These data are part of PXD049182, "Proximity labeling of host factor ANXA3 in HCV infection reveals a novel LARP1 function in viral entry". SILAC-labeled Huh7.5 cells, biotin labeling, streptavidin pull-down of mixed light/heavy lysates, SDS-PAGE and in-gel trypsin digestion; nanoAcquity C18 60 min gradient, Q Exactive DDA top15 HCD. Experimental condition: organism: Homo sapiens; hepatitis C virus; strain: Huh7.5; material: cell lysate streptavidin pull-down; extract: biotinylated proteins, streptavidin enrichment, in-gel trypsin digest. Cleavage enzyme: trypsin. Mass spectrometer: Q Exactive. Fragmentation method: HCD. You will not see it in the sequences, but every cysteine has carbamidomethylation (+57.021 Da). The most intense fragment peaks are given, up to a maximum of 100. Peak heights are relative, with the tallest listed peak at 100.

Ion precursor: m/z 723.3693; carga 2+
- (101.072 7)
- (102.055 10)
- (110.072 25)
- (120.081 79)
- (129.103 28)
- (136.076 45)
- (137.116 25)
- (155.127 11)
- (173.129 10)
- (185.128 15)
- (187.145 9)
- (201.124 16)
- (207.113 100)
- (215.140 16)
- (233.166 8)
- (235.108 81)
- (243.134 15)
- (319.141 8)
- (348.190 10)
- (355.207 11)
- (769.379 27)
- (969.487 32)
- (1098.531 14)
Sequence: SFLESIDDALAEK[+8.0142]
Reliability: very strong
Modifications: a heavy SILAC label on K13
Source protein: TGF-beta-activated kinase 1 and MAP3K7-binding protein 1 (TAB1, Q15750)
Position in protein: 116-128
Precursor neutral mass: 1444.724 Da
Residues whose order the peaks leave open: S1-F2, S5-I6, D7-L10, A11-E12
Fragment ions: {"a2": 207.11, "b2": 235.11, "immonium F": 120.08, "y9": 969.49, "y7": 769.38, "y1-H2O": 137.12, "int(LE-CO)": 215.14, "int(SI)": 201.12, "int(LE)": 243.13, "int(AL)": 185.13, "y10": 1098.53, "y1": 155.13, "y3": 355.21, "b3": 348.19, "int(SI-CO)": 173.13, "immonium E": 102.06}